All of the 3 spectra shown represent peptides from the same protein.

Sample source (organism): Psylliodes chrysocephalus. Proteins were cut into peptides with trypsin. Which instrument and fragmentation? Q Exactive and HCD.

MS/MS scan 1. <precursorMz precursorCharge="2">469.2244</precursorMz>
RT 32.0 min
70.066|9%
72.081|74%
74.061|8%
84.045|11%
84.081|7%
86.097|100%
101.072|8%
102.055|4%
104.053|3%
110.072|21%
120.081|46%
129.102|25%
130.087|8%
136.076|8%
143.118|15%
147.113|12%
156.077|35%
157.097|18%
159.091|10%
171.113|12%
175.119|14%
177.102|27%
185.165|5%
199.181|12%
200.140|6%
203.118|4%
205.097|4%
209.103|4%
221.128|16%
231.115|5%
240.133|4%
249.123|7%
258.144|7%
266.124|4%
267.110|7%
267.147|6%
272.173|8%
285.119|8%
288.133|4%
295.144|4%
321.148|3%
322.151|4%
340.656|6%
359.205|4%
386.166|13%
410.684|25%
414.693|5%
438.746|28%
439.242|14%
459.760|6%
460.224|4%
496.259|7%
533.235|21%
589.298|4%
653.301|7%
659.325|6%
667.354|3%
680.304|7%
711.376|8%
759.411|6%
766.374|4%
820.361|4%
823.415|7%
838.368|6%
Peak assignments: 156.077 y1 +H, 285.119 y2 +E, 386.166 y3 +T, 533.235 y4 +F, 680.304 y5 +F, 340.656 y5++, 838.368 y7 +GT, 157.097 b2 +VG, 258.144 b3 +T, 267.110 y2-H2O, 820.361 y7-H2O, 410.684 y7-H2O++, 240.133 b3-H2O, 129.102 a2, 221.128 int(TF-CO), 231.115 int(TF-H2O), 249.123 int(TF), 267.147 int(FF-CO), 295.144 int(FF), 72.081 immonium V, 74.061 immonium T, 84.045 immonium E-H2O, 102.055 immonium E, 110.072 immonium H, 120.081 immonium F
Best candidate: VGTFFTEH
Reliability: firm, 99%
Other possibilities: none found

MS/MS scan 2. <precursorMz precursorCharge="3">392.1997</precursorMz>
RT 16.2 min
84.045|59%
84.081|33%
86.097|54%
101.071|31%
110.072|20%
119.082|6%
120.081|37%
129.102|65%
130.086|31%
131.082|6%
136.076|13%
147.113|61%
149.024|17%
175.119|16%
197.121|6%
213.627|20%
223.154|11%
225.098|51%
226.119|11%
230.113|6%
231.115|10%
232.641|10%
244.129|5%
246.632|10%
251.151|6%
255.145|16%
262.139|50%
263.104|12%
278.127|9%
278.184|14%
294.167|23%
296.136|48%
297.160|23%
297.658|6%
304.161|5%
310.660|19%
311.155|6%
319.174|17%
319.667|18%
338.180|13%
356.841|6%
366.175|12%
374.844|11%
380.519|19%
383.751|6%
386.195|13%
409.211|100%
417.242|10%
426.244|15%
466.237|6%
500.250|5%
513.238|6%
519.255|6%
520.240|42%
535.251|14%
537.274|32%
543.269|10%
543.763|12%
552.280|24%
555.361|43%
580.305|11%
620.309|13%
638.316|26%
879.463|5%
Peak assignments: 147.113 y1 +K, 262.139 y2 +D, 409.211 y3 +F, 879.463 y7, 552.280 y9++ +SH, 296.136 b3 +ASH, 537.274 b5 +IQ, 638.316 b6 +T, 319.667 b6++, 129.102 y1-H2O, 130.086 y1-NH3, 244.129 y2-H2O, 519.255 y4-H2O, 520.240 y4-NH3, 500.250 y8-NH3++, 543.269 y9-H2O++, 543.763 y9-NH3++, 278.127 b3-H2O, 620.309 b6-H2O, 310.660 b6-H2O++, 311.155 b6-NH3++, 131.082 a2, 386.195 p-H2O+++, 223.154 int(HI-CO), 225.098 int(SH), 230.113 int(QT), 251.151 int(HI), 263.104 int(FD), 338.180 int(SHI), 84.045 immonium Q-NH3, 84.081 immonium K-NH3, 86.097 immonium L/I, 101.071 immonium Q, 110.072 immonium H, 120.081 immonium F
Best candidate: ASHIQTQFDK
Reliability: firm, 99%
Other possibilities: none found

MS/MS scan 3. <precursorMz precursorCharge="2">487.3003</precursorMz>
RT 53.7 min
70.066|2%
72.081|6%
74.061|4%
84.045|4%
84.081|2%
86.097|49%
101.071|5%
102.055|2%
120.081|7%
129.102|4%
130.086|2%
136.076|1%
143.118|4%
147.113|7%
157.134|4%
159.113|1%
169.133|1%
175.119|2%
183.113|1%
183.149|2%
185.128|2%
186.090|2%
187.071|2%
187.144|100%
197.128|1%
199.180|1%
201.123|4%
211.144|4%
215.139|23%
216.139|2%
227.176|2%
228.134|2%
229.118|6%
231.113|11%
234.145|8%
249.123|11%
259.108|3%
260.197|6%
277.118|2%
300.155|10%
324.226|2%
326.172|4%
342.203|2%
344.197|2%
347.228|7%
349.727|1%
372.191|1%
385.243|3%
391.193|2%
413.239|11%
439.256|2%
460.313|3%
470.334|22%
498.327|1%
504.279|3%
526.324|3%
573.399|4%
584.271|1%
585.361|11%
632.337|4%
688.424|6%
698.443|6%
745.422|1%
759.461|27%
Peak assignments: 147.113 y1 +K, 234.145 y2 +S, 347.228 y3 +I, 460.313 y4 +L, 573.399 y5 +L, 688.424 y6 +D, 759.461 y7 +A, 215.139 b2 +TL, 129.102 y1-H2O, 130.086 y1-NH3, 197.128 b2-H2O, 74.061 a1, 187.144 a2, 157.134 int(LA-CO), 183.113 int(IS-H2O), 185.128 int(LA), 187.071 int(AD), 199.180 int(LL-CO), 201.123 int(IS), 227.176 int(LL), 229.118 int(DL), 300.155 int(LAD), 342.203 int(DLL), 413.239 int(LADL), 84.081 immonium K-NH3, 86.097 immonium L/I
Best candidate: TLADLLISK
Reliability: firm, 99%
Other possibilities: none found

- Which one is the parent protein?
  Uncharacterized protein (PSYICH_LOCUS665, A0A9P0CKB1).

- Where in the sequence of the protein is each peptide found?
  ASHIQTQFDK (34-43), VGTFFTEH (340-347), TLADLLISK (383-391).

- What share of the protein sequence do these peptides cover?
  The protein has 661 residues and they cover 27 of them (4%).